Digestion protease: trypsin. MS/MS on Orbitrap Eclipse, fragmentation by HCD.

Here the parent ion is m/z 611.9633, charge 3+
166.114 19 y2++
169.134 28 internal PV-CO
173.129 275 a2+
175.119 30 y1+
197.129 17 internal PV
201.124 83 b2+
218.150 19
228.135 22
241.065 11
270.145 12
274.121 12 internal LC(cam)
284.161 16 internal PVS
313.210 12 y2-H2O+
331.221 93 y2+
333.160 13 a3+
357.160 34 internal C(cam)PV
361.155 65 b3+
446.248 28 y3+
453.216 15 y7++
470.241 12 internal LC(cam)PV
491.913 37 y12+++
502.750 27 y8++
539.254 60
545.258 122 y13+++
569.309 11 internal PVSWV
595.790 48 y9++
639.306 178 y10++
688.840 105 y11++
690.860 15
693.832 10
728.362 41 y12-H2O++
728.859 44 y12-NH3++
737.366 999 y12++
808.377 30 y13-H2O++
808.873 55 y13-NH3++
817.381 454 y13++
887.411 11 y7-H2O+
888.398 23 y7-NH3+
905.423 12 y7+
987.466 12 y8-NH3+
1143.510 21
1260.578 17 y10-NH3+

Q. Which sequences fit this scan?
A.
1. SLC(cam)PVSWVSAWDDRR: confident